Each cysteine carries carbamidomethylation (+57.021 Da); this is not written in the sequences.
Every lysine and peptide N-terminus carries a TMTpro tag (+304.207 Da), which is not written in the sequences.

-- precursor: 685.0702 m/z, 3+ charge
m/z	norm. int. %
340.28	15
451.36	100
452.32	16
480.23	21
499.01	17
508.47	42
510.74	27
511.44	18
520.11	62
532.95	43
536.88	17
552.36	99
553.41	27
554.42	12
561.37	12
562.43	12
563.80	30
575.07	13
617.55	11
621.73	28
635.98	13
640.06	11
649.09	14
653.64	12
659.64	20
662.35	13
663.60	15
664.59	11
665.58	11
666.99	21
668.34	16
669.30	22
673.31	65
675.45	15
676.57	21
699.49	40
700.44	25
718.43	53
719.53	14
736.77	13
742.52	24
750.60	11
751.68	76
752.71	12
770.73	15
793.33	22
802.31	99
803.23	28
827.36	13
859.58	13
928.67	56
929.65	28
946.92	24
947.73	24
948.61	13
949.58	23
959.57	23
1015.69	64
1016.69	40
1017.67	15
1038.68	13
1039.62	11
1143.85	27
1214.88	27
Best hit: IN[+0.9840]GQPISPELFTK 90%; INGQ[+0.9840]PISPELFTK 5%
The site of the modification is ambiguous.
Modified residues: deamidation on N2
Monoisotopic mass: 2052.1752 Da
Error: +6.6 ppm
Matched intensity: 51%
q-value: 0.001
Species: Homo sapiens
Neutral mass: 2052.189 Da
Order taken from the database: I1-Q4, P5-I6, P8-L10
Fragment ions for the first candidate: 451.36 [y1]; 452.32 [y1 iso1]; 508.47 [b7(2+)]; 520.11 [y6(2+)]; 552.36 [y2]; 553.41 [y2 iso1]; 563.80 [y7(2+)]; 668.34 [y9(2+)]; 699.49 [y3]; 718.43 [b4]; 719.53 [b4 iso1]; 742.52 [b11-H2O(2+)]; 751.68 [b11(2+)]; 802.31 [b12(2+)]; 928.67 [b6]; 929.65 [b6 iso1]; 1015.69 [b7]; 1016.69 [b7 iso1]; 1038.68 [y6]

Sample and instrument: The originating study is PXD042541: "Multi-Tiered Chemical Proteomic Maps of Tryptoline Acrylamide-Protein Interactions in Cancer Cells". Biological source: Homo sapiens. The sample: strain: Ramos; material: cells. Enzyme used for proteolysis: trypsin. Peptides were fragmented with CID. Expect fragment mass errors of up to 0.5 m/z.